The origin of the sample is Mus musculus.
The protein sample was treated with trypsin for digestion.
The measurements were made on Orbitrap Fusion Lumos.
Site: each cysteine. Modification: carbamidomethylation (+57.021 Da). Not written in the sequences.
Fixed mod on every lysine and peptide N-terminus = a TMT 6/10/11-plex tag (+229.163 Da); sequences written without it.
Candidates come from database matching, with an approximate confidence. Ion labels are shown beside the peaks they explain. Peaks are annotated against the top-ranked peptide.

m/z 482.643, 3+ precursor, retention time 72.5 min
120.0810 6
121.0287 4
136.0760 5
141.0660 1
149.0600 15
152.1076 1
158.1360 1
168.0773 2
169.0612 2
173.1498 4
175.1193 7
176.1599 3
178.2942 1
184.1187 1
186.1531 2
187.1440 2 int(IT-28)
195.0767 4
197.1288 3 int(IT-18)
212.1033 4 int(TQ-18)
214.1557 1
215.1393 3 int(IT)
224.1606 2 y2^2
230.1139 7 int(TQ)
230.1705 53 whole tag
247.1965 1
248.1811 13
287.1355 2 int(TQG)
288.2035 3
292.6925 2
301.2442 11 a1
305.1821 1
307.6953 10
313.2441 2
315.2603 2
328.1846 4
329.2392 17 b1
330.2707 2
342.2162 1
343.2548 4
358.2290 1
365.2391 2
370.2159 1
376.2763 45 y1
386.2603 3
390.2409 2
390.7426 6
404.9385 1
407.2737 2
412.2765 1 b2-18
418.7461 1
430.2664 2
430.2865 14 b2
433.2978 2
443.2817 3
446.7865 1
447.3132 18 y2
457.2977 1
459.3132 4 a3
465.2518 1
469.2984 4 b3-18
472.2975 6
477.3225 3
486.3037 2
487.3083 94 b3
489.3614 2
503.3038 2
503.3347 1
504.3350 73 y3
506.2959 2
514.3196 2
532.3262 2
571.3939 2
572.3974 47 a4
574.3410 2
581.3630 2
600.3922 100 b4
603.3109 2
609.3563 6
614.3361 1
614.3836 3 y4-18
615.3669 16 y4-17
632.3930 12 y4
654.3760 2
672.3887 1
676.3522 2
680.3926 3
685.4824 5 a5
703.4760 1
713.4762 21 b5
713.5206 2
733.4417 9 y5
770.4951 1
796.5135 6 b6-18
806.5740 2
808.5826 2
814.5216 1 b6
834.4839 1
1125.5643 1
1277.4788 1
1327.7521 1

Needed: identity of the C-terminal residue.
Residue: lysine (K).

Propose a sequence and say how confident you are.
- VTGIITQGAK [0.99]

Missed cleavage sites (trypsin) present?
The peptide contains none.

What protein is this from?
EGF-like repeat and discoidin I-like domain-containing protein 3 (Edil3, O35474), residues 388 to 397.